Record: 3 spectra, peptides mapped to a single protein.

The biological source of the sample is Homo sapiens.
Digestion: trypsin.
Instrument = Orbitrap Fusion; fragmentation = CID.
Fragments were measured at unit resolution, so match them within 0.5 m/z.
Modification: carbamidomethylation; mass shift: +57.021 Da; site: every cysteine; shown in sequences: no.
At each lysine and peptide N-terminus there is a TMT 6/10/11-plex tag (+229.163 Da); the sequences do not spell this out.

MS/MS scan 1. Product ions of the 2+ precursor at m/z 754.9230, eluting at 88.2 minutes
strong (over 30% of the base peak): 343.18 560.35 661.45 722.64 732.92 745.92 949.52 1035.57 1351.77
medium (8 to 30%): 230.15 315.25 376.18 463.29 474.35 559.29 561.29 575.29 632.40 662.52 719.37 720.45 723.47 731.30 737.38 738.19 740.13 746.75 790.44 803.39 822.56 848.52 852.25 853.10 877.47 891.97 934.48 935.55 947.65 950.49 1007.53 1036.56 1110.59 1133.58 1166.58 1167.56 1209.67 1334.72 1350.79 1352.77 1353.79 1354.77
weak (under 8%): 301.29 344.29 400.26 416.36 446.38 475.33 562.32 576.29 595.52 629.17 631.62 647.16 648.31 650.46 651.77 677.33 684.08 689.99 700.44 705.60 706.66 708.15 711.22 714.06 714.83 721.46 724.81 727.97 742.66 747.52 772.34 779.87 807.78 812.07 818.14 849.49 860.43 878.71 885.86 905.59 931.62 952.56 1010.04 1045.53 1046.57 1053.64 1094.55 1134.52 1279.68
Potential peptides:
1. LMTGSETPSK (prob. 99%)
Fragment annotation:
* 315.25 = a1
* 343.18 = b1
* 376.18 = y1
* 463.29 = y2
* 474.35 = b2
* 475.33 = b2 13C
* 560.35 = y3
* 561.29 = y3 13C
* 575.29 = b3
* 576.29 = b3 13C
* 632.40 = b4
* 661.45 = y4
* 662.52 = y4 13C
* 719.37 = b5
* 745.92 = precursor-H2O^2
* 772.34 = y5-H2O
* 790.44 = y5
* 848.52 = b6
* 849.49 = b6 13C
* 860.43 = y6-NH3
* 877.47 = y6
* 934.48 = y7
* 935.55 = y7 13C
* 949.52 = b7
* 950.49 = b7 13C
* 1035.57 = y8
* 1036.56 = y8 13C
* 1046.57 = b8
* 1133.58 = b9
* 1134.52 = b9 13C
* 1166.58 = y9
* 1167.56 = y9 13C

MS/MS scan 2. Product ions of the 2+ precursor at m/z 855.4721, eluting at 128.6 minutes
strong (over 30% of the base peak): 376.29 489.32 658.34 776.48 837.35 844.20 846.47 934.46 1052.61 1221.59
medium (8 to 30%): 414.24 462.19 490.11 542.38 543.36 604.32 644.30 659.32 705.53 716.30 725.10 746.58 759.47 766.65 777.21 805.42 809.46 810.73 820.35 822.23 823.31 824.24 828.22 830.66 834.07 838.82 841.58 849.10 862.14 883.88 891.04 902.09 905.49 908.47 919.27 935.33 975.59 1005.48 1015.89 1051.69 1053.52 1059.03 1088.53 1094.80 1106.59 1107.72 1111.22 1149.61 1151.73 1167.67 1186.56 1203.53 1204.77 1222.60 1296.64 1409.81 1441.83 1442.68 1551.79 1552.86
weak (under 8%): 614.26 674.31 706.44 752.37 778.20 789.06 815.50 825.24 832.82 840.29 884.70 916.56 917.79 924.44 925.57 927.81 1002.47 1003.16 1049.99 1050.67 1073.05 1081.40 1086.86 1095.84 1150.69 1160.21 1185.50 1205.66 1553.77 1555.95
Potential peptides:
1. ALEDFEATDLK (prob. 99%)
Fragment annotation:
* 376.29 = y1
* 414.24 = b2
* 489.32 = y2
* 543.36 = b3
* 604.32 = y3
* 658.34 = b4
* 659.32 = b4 13C
* 705.53 = y4 or y10^2
* 759.47 = y5-NH3
* 776.48 = y5
* 805.42 = b5
* 846.47 = precursor-H2O^2
* 905.49 = y6
* 916.56 = b6-H2O
* 934.46 = b6
* 935.33 = b6 13C
* 1005.48 = b7
* 1052.61 = y7
* 1053.52 = y7 13C
* 1088.53 = b8-H2O
* 1106.59 = b8
* 1107.72 = b8 13C
* 1149.61 = y8-H2O
* 1167.67 = y8
* 1203.53 = b9-H2O
* 1221.59 = b9
* 1222.60 = b9 13C
* 1296.64 = y9
* 1409.81 = y10

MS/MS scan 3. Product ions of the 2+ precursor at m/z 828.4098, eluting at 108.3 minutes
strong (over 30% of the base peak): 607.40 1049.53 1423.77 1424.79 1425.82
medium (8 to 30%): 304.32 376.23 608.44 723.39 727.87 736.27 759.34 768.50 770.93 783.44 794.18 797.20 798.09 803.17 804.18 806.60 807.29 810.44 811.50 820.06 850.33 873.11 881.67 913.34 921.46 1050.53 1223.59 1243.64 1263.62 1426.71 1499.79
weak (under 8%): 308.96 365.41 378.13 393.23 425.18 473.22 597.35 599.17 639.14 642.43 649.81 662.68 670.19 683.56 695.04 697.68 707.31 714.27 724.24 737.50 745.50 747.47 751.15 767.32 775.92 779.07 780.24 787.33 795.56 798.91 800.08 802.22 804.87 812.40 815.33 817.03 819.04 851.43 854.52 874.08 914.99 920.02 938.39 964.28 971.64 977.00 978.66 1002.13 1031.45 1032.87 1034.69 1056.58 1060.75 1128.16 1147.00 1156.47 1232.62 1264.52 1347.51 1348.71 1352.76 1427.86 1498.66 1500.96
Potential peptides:
1. YVDENPLYEER (prob. 99%)
Fragment annotation:
* 304.32 = y2
* 365.41 = a1
* 393.23 = b1
* 607.40 = b3
* 608.44 = b3 13C
* 736.27 = b4
* 806.60 = y6
* 850.33 = b5
* 851.43 = b5 13C
* 1031.45 = y8-H2O
* 1049.53 = y8
* 1050.53 = y8 13C
* 1060.75 = b7
* 1223.59 = b8
* 1263.62 = y10
* 1264.52 = y10 13C
* 1352.76 = b9

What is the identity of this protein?
Zinc finger protein 318 (ZNF318, Q5VUA4).